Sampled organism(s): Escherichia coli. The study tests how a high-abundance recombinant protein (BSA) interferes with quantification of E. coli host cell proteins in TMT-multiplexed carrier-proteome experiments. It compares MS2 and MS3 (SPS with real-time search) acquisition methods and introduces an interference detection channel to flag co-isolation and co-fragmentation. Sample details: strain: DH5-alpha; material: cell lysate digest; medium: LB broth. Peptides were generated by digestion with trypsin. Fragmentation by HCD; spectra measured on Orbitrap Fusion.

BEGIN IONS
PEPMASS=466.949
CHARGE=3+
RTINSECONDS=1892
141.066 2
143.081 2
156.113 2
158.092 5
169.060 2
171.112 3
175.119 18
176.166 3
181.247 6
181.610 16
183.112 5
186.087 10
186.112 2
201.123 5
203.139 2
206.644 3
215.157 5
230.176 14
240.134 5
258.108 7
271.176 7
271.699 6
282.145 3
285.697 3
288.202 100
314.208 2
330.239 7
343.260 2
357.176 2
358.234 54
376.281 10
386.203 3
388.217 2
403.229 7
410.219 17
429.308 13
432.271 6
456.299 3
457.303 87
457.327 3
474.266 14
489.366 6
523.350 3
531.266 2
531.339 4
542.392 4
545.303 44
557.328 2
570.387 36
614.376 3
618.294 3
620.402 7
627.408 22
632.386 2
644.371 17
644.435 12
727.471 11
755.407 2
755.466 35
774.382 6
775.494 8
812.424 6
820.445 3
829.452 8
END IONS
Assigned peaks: int. AA (143.081), y1-17 (158.092), int. IG (171.112), y1 (175.119), int. GQ (186.087), int. AAD (258.108), y2-17 (271.176), y2 (288.202), int. VAAD (357.176), y3-17 (386.203), y3 (403.229), y4 (474.266), y5 (545.303), b3 (570.387), b4 (627.408), y6 (644.371), y7-17 (755.407), b5 (755.466), y8-17 (812.424), y8 (829.452)
Putative peptide: (+229.16)-QVIGQVAADLR
P(correct): 99%
Elemental formula: C58[13C]4H108N17[15N]O18
Bonds covered: 8 of 10
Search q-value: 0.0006
From protein: Large ribosomal subunit protein uL6 (rplF, P0AG57)
Residues: 139-149
Taxon: Escherichia coli
Neutral mass: 1397.825 Da